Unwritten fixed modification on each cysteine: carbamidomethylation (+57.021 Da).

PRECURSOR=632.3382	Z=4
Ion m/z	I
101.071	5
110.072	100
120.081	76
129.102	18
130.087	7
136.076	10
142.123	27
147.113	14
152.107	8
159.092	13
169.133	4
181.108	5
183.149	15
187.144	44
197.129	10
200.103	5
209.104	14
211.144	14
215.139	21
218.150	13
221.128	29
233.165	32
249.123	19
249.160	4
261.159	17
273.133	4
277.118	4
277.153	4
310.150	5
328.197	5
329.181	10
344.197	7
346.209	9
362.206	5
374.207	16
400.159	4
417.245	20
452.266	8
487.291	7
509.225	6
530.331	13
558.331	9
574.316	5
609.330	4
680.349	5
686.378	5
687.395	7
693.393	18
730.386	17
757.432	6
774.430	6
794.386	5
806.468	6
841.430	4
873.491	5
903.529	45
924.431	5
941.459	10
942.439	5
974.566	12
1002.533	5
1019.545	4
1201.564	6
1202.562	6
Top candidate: ITFLANWHATPYHAPLYLAQAK
Reliability: 99%
Theoretical neutral mass: 2525.3219 Da | Mass error: +0.7 ppm | Explained intensity: 81% | Order taken from the database: I1-T2, L4-T10, P11-H13, P15-L16
Peak labels: y1+ = 147.113 | y2+ = 218.150 | y3+ = 346.209 | y4+ = 417.245 | y5+ = 530.331 | y6+ = 693.393 | y8+ = 903.529 | y8++ = 452.266 | y9+ = 974.566 | y12++ = 686.378 | b2+ = 215.139 | b3+ = 362.206 | y1-H2O+ = 129.102 | y1-NH3+ = 130.087 | y3-H2O+ = 328.197 | y3-NH3+ = 329.181 | b2-H2O+ = 197.129 | b3-H2O+ = 344.197 | a2+ = 187.144 | internal HA-CO = 181.108 | internal PL-CO = 183.149 | internal AQ = 200.103 | internal HA = 209.104 | internal PL = 211.144 | internal TF-CO = 221.128 | internal FL-CO = 233.165 | internal TF = 249.123 | internal LY-CO = 249.160 | internal FL = 261.159 | internal LY = 277.153 | internal HAT = 310.150 | internal PLY = 374.207 | internal PLYL = 487.291 | internal ANWH = 509.225 | internal PLYLA = 558.331 | Imm-Q = 101.071 | Imm-H = 110.072 | Imm-F = 120.081 | Imm-Y = 136.076 | Imm-W = 159.092

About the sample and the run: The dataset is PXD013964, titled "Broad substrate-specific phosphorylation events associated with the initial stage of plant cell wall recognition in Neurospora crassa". The origin of the sample is Neurospora crassa. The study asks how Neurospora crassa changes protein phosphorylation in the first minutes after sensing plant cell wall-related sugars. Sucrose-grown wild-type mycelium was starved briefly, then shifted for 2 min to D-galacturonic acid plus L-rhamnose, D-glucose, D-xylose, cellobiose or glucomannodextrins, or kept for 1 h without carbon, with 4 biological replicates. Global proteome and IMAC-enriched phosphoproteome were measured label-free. The sample: strain: FGSC 2489; genotype: wild type; medium: Vogel's salts, pre-grown on 2% sucrose; treatment: glucomannodextrins; dose: 2 mM; time: 2 minute. Digestion was done with trypsin. Acquisition was done on Q Exactive.